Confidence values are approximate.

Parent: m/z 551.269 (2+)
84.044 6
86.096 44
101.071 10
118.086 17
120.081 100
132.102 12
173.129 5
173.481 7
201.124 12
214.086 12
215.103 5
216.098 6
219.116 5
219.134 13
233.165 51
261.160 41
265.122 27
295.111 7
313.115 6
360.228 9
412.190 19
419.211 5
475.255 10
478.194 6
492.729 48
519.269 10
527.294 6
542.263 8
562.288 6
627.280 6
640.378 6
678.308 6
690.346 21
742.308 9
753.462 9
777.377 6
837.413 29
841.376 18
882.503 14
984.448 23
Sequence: FLVDSQFM(ox)V (prob. 0.99)
PTMs: oxidation on M8
Elemental formula: C51H76N10O15S
Cleavages seen: 7 of 8
Protein match: GPN-loop GTPase 3 (GPN3, Q9UHW5)
Protein positions: 138-146
Species: Homo sapiens
Order taken from the database: F1-L2
Ion assignments:
- immonium Q-NH3, 84.044
- immonium L/I, 86.096
- immonium Q, 101.071
- y1, 118.086
- immonium F, 120.081
- y2-CH4SO, 201.124
- internal-VD, 215.103
- internal-SQ, 216.098
- a2, 233.165
- b2, 261.160
- y2, 265.122
- internal-FM(ox), 295.111
- b3, 360.228
- y3, 412.190
- b4, 475.255
- internal-DSQF, 478.194
- p-CH4SO^2+, 519.269
- p-H2O^2+, 542.263
- b5, 562.288
- y5, 627.280
- y6-CH4SO, 678.308
- b6, 690.346
- y6, 742.308
- y7-CH4SO, 777.377
- b7, 837.413
- y7, 841.376
- b8, 984.448

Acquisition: organism=Homo sapiens. Conditions of this sample: run type: fraction series; strain: SK-N-MC expressing HLA-A*02:01; material: cells; health: Ewing sarcoma; treatment: interferon gamma; dose: 100 IU/mL; time: 24 h; extract: HLA class I peptides (bb7.2 immunoprecipitation); fraction: 2. Take into account that no protease digestion was applied to these peptides. Data were collected with HCD fragmentation on Orbitrap Fusion.